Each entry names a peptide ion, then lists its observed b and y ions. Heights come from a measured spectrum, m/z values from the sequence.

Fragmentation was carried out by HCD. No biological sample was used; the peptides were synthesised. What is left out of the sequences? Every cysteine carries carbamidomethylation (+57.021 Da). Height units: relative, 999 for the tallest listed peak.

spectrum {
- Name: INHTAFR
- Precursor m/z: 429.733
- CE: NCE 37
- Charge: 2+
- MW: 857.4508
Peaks
175.12  400 [y1];
228.13  30 [b2];
316.17  220 [y5++];
322.19  110 [y2];
373.19  60 [y6++];
393.22  400 [y3];
494.27  999 [y4];
631.33  310 [y5];
745.37  160 [y6]
}

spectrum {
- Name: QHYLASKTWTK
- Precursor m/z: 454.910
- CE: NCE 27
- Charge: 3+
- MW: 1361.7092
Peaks
147.11  500 [y1];
248.16  400 [y2];
332.19  200 [y5++];
375.71  500 [y6++];
411.23  400 [y7++];
434.24  400 [y3];
467.77  300 [y8++];
535.29  999 [y4];
549.30  899 [y9++];
608.81  200 [b10++];
617.83  300 [y10++];
663.38  300 [y5];
750.41  599 [y6];
821.45  400 [y7]
}

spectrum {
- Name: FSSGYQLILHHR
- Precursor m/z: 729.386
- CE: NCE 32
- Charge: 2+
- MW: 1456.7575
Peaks
175.12  500 [y1];
235.11  150 [b2];
312.18  519 [y2];
449.24  709 [y3];
540.31  110 [y8++];
542.22  60 [b5];
562.32  999 [y4];
568.82  80 [y9++];
612.34  250 [y10++];
655.85  190 [y11++];
675.40  759 [y5];
788.49  989 [y6];
916.55  779 [y7];
1079.61  230 [y8];
1136.63  290 [y9];
1223.66  300 [y10];
1310.70  160 [y11]
}

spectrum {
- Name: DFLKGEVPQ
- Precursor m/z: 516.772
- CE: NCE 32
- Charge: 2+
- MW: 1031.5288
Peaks
147.08  290 [y1];
244.13  999 [y2];
263.10  140 [b2];
343.20  10 [y3];
376.19  40 [b3];
504.28  10 [b4];
561.30  40 [b5];
657.36  40 [y6];
690.35  210 [b6];
770.44  40 [y7];
789.41  250 [b7]
}

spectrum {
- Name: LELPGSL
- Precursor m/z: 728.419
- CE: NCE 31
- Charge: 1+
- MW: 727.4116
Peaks
132.10  10 [y1];
219.13  90 [y2];
243.13  210 [b2];
276.16  40 [y3];
356.22  30 [b3];
373.21  999 [y4];
486.29  170 [y5];
597.32  20 [b6]
}

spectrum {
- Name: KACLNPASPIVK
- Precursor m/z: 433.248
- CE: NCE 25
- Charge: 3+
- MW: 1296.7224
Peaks
147.11  110 [y1];
200.14  20 [b2];
228.66  100 [y4++];
237.13  10 [b4++];
246.18  140 [y2];
272.18  40 [y5++];
294.15  250 [b5++];
342.68  170 [b6++];
356.22  899 [y7++];
359.27  40 [y3];
360.17  350 [b3];
378.20  30 [b7++];
413.25  10 [y8++];
421.71  30 [b8++];
456.32  360 [y4];
473.25  340 [b4];
543.35  999 [y5];
587.30  969 [b5];
614.39  360 [y6];
711.44  659 [y7];
755.39  30 [b7];
842.42  10 [b8]
}

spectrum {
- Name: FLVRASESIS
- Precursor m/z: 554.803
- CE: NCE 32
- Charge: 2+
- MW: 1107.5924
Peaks
106.05  100 [y1];
219.13  60 [y2];
261.16  90 [b2];
402.22  40 [b7++];
445.74  30 [b8++];
516.33  30 [b4];
587.37  30 [b5];
674.40  40 [b6];
749.38  40 [y7];
803.44  280 [b7];
848.45  140 [y8];
890.47  999 [b8];
961.53  20 [y9];
1003.56  100 [b9]
}

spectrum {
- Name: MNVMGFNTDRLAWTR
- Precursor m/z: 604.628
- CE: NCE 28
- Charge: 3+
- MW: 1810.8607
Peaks
175.12  20 [y1];
246.09  460 [b2];
345.16  200 [b3];
401.74  50 [y6++];
566.80  50 [y9++];
640.33  80 [y10++];
646.37  10 [y5];
668.84  919 [y11++];
734.36  999 [y12++];
783.90  679 [y13++];
802.47  20 [y6];
840.92  360 [y14++]
}

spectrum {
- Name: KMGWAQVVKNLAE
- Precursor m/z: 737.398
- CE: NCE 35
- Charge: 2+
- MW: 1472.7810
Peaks
148.06  309 [y1];
219.10  357 [y2];
260.14  214 [b2];
317.16  119 [b3];
332.18  95 [y3];
351.67  71 [b6++];
401.21  48 [b7++];
450.74  48 [b8++];
503.24  190 [b4];
514.79  71 [b9++];
571.81  666 [b10++];
574.32  523 [y5];
607.83  48 [y11++];
628.35  309 [b11++];
663.87  119 [b12++];
673.39  214 [y6];
702.34  357 [b6];
772.46  71 [y7];
801.41  738 [b7];
900.48  999 [b8];
971.55  119 [y9];
1028.57  238 [b9];
1142.61  48 [b10];
1157.63  48 [y10];
1214.65  119 [y11];
1345.69  48 [y12]
}

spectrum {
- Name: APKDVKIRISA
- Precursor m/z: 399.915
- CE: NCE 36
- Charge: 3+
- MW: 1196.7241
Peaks
169.10  70 [b2];
177.09  70 [y2];
290.17  20 [y3];
297.19  40 [b3];
344.23  120 [y6++];
393.76  80 [y7++];
412.22  200 [b4];
446.27  250 [y4];
451.28  50 [y8++];
454.79  20 [b8++];
511.29  20 [b5];
515.32  160 [y9++];
554.85  10 [b10++];
559.36  999 [y5];
563.85  100 [y10++];
687.45  559 [y6];
786.52  320 [y7];
901.55  480 [y8];
1029.64  100 [y9]
}

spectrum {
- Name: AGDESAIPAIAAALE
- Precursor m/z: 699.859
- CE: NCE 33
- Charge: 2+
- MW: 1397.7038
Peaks
129.07  30 [b2];
148.06  589 [y1];
244.09  250 [b3];
261.14  999 [y2];
332.18  100 [y3];
373.14  240 [b4];
403.22  50 [y4];
460.17  170 [b5];
474.26  90 [y5];
531.20  709 [b6];
587.34  30 [y6];
644.29  609 [b7];
741.34  60 [b8];
755.43  539 [y8];
812.38  380 [b9];
868.51  20 [y9];
925.46  330 [b10];
996.50  280 [b11];
1067.54  130 [b12];
1138.57  130 [b13]
}